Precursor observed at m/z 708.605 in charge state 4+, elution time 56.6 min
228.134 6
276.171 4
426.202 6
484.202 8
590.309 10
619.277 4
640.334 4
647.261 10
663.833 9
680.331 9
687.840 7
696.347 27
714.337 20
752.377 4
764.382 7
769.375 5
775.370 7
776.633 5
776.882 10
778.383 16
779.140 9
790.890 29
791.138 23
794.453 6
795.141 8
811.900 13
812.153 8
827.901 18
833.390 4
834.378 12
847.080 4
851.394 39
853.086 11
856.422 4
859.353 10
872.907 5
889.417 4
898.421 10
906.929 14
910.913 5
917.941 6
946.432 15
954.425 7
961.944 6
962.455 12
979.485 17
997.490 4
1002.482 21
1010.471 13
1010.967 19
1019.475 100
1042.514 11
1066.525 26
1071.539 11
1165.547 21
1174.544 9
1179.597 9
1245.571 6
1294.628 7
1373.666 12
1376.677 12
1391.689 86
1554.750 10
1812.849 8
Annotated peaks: {"y6": 714.337, "y7 +H": 851.394, "y7²⁺": 426.202, "y8 +K": 979.485, "y9 +S": 1066.525, "y10 +L": 1179.597, "y10²⁺": 590.309, "y11 +D": 1294.628, "y12 +P": 1391.689, "y12²⁺": 696.347, "y13 +Y": 1554.750, "y15 +EE": 1812.849, "y15²⁺": 906.929, "y17²⁺ +PQ": 1019.475, "b2 +FK": 276.171, "b6": 794.453, "y7-NH3": 834.378, "y8-NH3": 962.455, "y12-H2O": 1373.666, "y12-NH3²⁺": 687.840, "y14-H2O²⁺": 833.390, "y15-NH3²⁺": 898.421, "y16-H2O²⁺": 961.944, "y17-H2O²⁺": 1010.471, "y17-NH3²⁺": 1010.967, "b15-H2O²⁺": 917.941, "LN internal": 228.134, "PQEE internal": 484.202}
Candidate: FKLNYKPQEEYPDLSKHNNHMAK, probability 0.99
Intensity explained: 59%
Backbone bonds with an ion: 11 of 22
From protein: Creatine kinase M-type (Ckm, P07310)
Location: 10-32
Residues whose order the peaks leave open: F1-K2, L3-K6, P7-Q8, N18-K23

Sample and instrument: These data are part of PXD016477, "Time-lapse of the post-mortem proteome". The analysed material came from Mus musculus. Conditions of this sample: strain: CBB6F1; material: mandible (dentary); genotype: wild type; treatment: post-mortem at 21 °C; time: 24 h post-mortem. Peptides were produced with trypsin as the protease. The mass spectrometer was Q Exactive.